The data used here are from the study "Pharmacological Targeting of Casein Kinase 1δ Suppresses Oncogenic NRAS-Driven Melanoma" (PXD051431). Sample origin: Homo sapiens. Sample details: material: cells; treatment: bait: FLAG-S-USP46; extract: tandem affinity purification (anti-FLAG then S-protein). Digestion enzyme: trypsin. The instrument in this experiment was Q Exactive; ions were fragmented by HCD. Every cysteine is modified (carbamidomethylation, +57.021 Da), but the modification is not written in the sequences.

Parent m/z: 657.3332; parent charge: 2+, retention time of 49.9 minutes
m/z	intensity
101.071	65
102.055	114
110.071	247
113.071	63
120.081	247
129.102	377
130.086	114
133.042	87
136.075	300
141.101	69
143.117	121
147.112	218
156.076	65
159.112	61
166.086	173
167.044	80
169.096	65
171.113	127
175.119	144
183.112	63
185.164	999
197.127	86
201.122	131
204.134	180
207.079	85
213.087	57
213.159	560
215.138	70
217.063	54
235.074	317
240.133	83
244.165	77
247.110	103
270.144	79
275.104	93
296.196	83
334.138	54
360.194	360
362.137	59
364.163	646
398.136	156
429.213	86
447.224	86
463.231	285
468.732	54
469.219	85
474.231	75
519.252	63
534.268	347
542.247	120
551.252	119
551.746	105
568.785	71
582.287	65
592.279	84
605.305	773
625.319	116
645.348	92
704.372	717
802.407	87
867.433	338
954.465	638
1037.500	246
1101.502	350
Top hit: LVM[Oxidation]SYVAAVCGK (confidence 99%)
Modified residues: oxidation on M3; Error: -0.1 ppm; Explained intensity: 76%; Observed mass: 1312.652 Da
Peak labels:
101.071	65	none
102.055	114	none
110.071	247	none
113.071	63	none
120.081	247	none
129.102	377	y1-H2O
130.086	114	y1-NH3
133.042	87	immonium C(cam)
136.075	300	immonium Y
141.101	69	none
143.117	121	int VA-CO
147.112	218	y1
156.076	65	none
159.112	61	none
166.086	173	none
167.044	80	none
169.096	65	none
171.113	127	int VA
175.119	144	none
183.112	63	none
185.164	999	a2
197.127	86	none
201.122	131	none
204.134	180	y2
207.079	85	int M[Oxidation]S-CO
213.087	57	none
213.159	560	b2
215.138	70	none
217.063	54	int M[Oxidation]S-H2O
235.074	317	int M[Oxidation]S
240.133	83	none
244.165	77	none
247.110	103	int VM[Oxidation]
270.144	79	none
275.104	93	none
296.196	83	b3-CH4SO
334.138	54	none
360.194	360	b3
362.137	59	none
364.163	646	y3
398.136	156	int M[Oxidation]SY
429.213	86	b4-H2O
447.224	86	b4
463.231	285	y4
468.732	54	y9-H2O++
469.219	85	y9-NH3++
474.231	75	none
519.252	63	y10-CH4SO++
534.268	347	y5
542.247	120	y10-H2O++
551.252	119	y10++
551.746	105	none
568.785	71	none
582.287	65	none
592.279	84	b5-H2O
605.305	773	y6
625.319	116	none
645.348	92	none
704.372	717	y7
802.407	87	none
867.433	338	y8
954.465	638	y9
1037.500	246	y10-CH4SO
1101.502	350	y10